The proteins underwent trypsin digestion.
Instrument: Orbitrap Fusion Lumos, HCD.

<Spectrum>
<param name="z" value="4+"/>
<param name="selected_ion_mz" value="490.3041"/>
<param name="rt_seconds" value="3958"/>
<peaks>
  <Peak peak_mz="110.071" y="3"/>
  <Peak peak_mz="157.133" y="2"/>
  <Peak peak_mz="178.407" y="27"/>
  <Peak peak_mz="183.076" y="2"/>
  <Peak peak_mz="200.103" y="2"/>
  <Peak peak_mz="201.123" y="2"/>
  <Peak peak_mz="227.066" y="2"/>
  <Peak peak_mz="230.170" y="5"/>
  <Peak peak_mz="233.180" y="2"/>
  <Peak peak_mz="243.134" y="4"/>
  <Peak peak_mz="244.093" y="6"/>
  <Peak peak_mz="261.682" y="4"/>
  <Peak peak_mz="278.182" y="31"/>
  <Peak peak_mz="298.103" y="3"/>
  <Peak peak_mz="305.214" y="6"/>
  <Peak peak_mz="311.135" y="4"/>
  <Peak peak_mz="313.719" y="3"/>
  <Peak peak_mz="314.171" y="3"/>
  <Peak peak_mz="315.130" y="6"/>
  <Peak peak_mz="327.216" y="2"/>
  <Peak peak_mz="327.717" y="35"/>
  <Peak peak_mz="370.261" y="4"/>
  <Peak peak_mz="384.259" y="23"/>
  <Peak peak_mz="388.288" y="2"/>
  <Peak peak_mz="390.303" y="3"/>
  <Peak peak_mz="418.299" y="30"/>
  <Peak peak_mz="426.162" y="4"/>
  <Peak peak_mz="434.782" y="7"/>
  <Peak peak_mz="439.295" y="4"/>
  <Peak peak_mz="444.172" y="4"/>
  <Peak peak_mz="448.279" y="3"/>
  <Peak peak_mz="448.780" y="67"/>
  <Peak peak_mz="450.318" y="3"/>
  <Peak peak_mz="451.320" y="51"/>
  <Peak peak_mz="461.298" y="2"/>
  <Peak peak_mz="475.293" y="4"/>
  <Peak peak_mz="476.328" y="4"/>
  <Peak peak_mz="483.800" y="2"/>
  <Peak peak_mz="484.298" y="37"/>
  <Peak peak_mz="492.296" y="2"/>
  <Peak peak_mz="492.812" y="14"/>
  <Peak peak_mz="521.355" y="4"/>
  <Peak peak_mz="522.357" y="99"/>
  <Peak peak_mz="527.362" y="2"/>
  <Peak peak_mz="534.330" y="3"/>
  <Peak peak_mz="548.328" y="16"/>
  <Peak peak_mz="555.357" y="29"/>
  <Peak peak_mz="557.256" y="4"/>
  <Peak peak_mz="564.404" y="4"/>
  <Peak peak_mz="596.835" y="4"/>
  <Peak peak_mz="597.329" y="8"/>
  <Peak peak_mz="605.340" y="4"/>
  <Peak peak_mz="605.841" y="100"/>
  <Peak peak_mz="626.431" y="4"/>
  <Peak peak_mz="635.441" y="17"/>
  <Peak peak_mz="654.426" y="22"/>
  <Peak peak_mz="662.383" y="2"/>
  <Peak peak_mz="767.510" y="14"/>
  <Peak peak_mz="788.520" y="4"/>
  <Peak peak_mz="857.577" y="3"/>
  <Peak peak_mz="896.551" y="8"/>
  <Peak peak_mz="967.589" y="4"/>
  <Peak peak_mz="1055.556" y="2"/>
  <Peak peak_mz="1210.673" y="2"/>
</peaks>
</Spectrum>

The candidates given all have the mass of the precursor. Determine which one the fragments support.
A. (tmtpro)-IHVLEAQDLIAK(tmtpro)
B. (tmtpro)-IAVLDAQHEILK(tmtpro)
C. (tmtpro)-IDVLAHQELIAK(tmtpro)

(tmtpro)-IHVLEAQDLIAK(tmtpro), labeled A.

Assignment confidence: 99%
Peak identities:
imm H 110.07
int(AQ) 200.10
int(LE) 243.13
int(QD) 244.09
y2++ 261.68
b2++ 278.18
tag ion 305.21
int(LEA) 314.17
int(AQD) 315.13
b3++ 327.72
b4++ 384.26
a1+ 390.30
b1+ 418.30
int(EAQD) 444.17
b5++ 448.78
y1+ 451.32
b6-H2O++ 475.29
b6++ 484.30
y2+ 522.36
a2+ 527.36
b7++ 548.33
b2+ 555.36
b8-H2O++ 596.84
b8-NH3++ 597.33
b8++ 605.84
a3+ 626.43
y3+ 635.44
b3+ 654.43
b9++ 662.38
b4+ 767.51
b5+ 896.55
b6+ 967.59
b8+ 1210.67